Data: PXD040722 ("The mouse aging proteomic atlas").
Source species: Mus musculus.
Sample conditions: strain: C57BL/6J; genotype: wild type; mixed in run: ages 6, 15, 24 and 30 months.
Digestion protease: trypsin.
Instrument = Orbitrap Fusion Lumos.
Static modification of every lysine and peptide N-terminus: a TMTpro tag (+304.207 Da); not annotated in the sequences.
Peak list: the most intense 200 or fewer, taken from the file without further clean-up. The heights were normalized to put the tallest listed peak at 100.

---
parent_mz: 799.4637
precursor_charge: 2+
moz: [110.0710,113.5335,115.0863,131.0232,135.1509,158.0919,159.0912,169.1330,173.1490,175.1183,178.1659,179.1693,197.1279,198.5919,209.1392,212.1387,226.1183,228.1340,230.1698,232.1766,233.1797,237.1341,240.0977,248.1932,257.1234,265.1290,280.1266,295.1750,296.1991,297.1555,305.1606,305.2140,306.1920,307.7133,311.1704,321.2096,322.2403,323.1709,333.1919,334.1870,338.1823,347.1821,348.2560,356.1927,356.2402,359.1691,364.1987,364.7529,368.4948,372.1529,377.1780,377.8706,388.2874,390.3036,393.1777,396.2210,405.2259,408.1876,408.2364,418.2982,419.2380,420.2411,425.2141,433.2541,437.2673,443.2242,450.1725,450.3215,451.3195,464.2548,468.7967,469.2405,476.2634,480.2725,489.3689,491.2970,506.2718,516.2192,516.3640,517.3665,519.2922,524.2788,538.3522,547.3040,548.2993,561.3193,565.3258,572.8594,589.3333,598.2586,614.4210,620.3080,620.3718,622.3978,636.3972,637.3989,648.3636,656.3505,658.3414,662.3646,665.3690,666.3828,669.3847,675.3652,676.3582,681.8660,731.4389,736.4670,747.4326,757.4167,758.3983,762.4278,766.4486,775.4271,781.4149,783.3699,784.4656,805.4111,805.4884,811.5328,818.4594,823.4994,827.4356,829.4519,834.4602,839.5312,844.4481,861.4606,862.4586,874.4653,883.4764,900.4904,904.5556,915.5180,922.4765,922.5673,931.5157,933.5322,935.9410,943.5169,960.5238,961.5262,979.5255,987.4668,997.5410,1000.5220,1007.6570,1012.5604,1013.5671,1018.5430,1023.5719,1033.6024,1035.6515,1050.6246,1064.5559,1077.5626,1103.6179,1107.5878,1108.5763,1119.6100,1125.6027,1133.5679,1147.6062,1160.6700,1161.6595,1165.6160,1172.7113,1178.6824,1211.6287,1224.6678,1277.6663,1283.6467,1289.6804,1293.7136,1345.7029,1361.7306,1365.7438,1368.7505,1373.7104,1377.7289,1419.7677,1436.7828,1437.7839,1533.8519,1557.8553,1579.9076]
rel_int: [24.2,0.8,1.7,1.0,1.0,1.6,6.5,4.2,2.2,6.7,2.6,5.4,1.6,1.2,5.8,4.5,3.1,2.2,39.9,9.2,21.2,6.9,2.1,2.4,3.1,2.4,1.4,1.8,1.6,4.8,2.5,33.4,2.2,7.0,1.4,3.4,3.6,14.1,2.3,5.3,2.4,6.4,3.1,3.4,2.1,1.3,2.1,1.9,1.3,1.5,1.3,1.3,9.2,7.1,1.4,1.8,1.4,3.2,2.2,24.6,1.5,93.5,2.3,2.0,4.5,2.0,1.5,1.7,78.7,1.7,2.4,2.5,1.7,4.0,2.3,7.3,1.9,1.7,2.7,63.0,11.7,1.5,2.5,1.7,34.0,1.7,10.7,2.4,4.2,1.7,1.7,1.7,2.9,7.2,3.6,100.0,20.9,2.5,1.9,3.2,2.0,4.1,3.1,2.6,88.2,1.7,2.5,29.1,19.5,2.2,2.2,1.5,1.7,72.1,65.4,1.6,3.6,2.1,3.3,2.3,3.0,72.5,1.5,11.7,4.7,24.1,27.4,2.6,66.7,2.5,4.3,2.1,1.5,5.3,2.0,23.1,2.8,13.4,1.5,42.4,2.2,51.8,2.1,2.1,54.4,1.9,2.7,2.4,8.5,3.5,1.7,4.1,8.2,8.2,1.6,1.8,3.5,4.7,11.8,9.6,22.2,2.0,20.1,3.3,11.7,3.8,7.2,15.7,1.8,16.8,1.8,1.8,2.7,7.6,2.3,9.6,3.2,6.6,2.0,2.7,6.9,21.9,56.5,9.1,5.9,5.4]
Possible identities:
1. DQQVSVWK, 0.99
Mods: only the fixed ones; Cleavages seen: 7 of 7; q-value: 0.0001; Organism: Mus musculus; Observed mass: 1596.913 Da; Order not shown by the fragments: none
Marked peaks: 637.40 [y(2)] | 420.24 [b(1)] | 676.36 [b(3)] | 451.32 [y(1)] | 823.50 [y(4)] | 775.43 [b(4)] | 862.46 [b(5)] | 961.53 [b(6)] | 943.52 [b(6)-18] | 548.30 [b(2)] | 305.21 [tag ion] | 736.47 [y(3)] | 844.45 [b(5)-18] | 922.57 [y(5)] | 648.36 [a(3)] | 1147.61 [b(7)] | 747.43 [a(4)] | 1178.68 [y(7)] | 933.53 [a(6)] | 1161.66 [y(7)-17] | 1119.61 [a(7)] | 1050.62 [y(6)] | 159.09 [immonium W] | 834.46 [a(5)] | 1033.60 [y(6)-17] | 356.19 [internal-QQV] | 805.49 [y(4)-18] | 1160.67 [y(7)-18] | 257.12 [internal-QQ] | 620.37 [y(2)-17] | 228.13 [internal-QV] | 758.40 [b(4)-17] | 757.42 [b(4)-18] | 443.22 [internal-QQVS] | 658.34 [b(3)-18] | 904.56 [y(5)-18] | 135.15 [reporter]